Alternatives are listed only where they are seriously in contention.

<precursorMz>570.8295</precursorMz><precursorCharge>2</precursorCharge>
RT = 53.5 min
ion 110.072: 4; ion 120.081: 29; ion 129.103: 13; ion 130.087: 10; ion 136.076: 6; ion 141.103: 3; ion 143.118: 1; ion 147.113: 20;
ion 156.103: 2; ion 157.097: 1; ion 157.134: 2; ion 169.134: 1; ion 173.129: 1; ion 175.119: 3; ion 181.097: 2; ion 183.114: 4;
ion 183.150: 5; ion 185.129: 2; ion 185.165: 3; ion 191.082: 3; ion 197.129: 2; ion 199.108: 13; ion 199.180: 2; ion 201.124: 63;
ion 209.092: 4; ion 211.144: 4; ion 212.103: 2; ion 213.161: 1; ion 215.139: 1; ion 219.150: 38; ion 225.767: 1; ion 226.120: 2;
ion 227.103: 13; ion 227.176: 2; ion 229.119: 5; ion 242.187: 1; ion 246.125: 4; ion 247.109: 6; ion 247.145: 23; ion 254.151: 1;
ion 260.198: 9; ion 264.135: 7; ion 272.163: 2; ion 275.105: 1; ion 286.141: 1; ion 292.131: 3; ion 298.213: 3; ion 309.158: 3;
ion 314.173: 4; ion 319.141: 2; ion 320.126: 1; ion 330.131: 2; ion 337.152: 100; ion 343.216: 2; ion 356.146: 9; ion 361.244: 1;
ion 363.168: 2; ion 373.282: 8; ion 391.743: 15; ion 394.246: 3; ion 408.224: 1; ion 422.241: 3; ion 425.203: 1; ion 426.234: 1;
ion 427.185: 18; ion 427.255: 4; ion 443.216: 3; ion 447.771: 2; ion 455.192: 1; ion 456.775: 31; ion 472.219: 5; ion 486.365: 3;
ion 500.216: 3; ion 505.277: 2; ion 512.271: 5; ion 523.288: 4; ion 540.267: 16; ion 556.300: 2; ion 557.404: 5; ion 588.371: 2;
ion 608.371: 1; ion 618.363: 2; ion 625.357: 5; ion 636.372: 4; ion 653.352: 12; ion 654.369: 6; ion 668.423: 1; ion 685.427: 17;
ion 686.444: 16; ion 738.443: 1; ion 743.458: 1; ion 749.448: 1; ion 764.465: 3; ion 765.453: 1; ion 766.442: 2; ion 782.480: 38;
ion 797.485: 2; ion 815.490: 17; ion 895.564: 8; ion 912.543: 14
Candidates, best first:
#1 DLPEEAILLK, confident, 99%
PTMs: none
Bond coverage: 8 of 9
Measured neutral mass: 1139.644 Da
Marked peaks: 129.10 y1-H2O, 130.09 y1-NH3, 147.11 y1, 201.12 a2, 229.12 b2, 242.19 y2-H2O, 260.20 y2, 298.21 internal AIL, 314.17 internal EAI, 330.13 internal EEA, 356.15 internal PEE, 373.28 y3, 427.19 internal PEEA, 427.26 internal EAIL, 443.22 internal EEAI, 447.77 y8-H2O^2, 456.78 y8^2, 486.37 y4, 540.27 internal PEEAI, 557.40 y5, 653.35 internal PEEAIL, 686.44 y6, 797.49 y7-H2O, 815.49 y7, 912.54 y8

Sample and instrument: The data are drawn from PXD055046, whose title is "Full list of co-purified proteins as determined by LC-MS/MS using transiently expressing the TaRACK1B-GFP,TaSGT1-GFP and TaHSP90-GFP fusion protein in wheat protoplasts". Organism(s): Triticum aestivum. Recorded for this sample: material: protoplasts; genotype: transient expression of TaSGT1-GFP; treatment: bait TaSGT1-GFP; time: 16 h after transfection; extract: immunoprecipitation eluate. Proteolysis: trypsin. Frag. method: HCD.